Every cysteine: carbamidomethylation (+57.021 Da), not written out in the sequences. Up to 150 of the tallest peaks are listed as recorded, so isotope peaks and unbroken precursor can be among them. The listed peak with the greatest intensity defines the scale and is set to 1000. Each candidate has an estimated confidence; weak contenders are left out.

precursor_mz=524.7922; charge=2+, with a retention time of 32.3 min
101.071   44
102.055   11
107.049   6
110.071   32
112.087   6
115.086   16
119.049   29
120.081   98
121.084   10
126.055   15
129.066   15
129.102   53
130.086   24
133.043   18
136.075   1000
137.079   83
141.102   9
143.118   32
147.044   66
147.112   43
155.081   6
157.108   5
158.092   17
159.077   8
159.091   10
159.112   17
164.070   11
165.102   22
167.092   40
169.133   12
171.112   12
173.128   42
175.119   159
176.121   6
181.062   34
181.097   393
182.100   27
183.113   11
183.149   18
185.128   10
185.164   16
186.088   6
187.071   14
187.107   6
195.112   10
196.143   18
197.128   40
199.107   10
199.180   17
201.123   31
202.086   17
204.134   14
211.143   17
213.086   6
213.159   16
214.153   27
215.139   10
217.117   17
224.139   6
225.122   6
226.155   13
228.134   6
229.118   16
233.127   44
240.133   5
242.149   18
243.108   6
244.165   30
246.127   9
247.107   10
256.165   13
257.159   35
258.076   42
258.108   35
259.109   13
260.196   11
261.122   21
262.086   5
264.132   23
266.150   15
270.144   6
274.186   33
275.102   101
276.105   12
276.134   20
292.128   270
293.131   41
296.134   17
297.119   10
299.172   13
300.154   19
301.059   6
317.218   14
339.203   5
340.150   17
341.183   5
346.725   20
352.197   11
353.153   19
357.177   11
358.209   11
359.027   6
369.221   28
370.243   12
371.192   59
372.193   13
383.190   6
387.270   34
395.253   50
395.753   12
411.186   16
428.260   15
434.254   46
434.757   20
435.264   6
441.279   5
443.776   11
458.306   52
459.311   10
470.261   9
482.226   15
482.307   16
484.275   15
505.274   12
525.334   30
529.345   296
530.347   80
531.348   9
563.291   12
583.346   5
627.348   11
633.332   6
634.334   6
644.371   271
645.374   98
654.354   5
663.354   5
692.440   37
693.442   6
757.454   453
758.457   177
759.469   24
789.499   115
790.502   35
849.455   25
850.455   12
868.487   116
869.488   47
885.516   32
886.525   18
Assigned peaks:
y_1: 175.12
y_2: 274.19
y_3: 387.27
y_4: 458.31
y_5: 529.35
y_6: 644.37
y_7: 757.45
y_8: 885.52
b_2: 292.13
y_1-H2O: 157.11
y_1-NH3: 158.09
y_2-NH3: 257.16
y_3-NH3: 370.24
y_4-NH3: 441.28
y_6-NH3: 627.35
y_8-NH3: 868.49
y_8-H2O(2+): 434.25
b_2-NH3: 275.10
a_2: 264.13
int. DA-CO: 159.08
int. AI: 185.13
int. IV-CO: 185.16
int. DA: 187.07
int. ID-CO: 201.12
int. IV: 213.16
int. QI-CO: 214.15
int. ID: 229.12
int. QI: 242.15
int. AAI: 256.17
int. DAA: 258.11
int. IDA: 300.15
int. QID: 357.18
int. IDAA: 371.19
imm. Q: 101.07
imm. R-NH3: 112.09
imm. Y: 136.08
imm. Y 13C: 137.08
y_1 13C: 176.12
int. DAA 13C: 259.11
b_2-NH3 13C: 276.11
b_2 13C: 293.13
int. IDAA 13C: 372.19
y_8-H2O(2+) 13C: 434.76
y_4 13C: 459.31
y_5 13C: 530.35
y_5 13C2: 531.35
y_6 13C: 645.37
y_7 13C: 758.46
y_8-NH3 13C: 869.49
y_8 13C: 886.53
Candidate sequences:
  YQIDAAIVR (prob. 0.99)
Mods: none
Formula: C47H77N13O14
Monoisotopic mass: 1047.5713 Da
Mass error: -1.4 ppm

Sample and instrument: Sample: Homo sapiens. The experiment used HCD for fragmentation.